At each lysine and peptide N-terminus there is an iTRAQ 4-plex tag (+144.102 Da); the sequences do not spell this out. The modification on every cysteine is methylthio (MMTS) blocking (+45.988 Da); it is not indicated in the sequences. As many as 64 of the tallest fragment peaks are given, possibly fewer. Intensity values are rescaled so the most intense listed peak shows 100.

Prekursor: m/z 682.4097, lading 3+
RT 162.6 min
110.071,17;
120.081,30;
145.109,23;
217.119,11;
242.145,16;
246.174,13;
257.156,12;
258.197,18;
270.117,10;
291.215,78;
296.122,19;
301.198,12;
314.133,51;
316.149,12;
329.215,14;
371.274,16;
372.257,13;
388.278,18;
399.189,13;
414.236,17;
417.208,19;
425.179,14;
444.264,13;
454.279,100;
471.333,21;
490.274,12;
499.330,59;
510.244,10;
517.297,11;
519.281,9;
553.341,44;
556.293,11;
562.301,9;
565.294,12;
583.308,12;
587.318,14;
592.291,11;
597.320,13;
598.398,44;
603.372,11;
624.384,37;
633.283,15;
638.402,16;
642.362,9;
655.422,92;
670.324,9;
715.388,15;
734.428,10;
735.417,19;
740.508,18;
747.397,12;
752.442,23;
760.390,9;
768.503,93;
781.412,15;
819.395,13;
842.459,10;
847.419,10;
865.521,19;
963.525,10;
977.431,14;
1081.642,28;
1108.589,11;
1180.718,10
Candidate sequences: {"ILQVGLPTDVLQAVYK": "99%"}
Theoretical neutral mass: 2044.2176 Da
Mass error: -5.0 ppm
Cleavages seen: 13 of 15
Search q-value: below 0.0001
Protein match: Protein HflC (hflC, A0A2W1KGJ3)
Organism: Acidithiobacillus ferrooxidans
Precursor neutral mass: 2044.207 Da
Assigned peaks: y1+ (291.215) | y2+ (454.279) | y3+ (553.341) | y4+ (624.384) | y5+ (752.442) | y6+ (865.521) | b1+ (258.197) | b2+ (371.274) | b3+ (499.330) | b4+ (598.398) | b5+ (655.422) | b6+ (768.503) | b9+ (1081.642) | b10+ (1180.718) | y5-NH3+ (735.417) | b5-NH3+ (638.402) | a3+ (471.333) | a6+ (740.508) | internal PTD-H2O (296.122) | internal PTD (314.133) | internal TDV (316.149) | tag ion (145.109)

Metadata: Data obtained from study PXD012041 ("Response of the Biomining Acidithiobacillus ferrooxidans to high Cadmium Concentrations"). The sample derives from Acidithiobacillus ferrooxidans ATCC 53993. Sample details: strain: ATCC 53993; material: cells; itraq mix: control (114), adapted to 100 mM CdSO4 (115), 60 min shock in 75 mM CdSO4 (116). The proteins were cleaved with trypsin. Acquisition was done on TripleTOF 5600.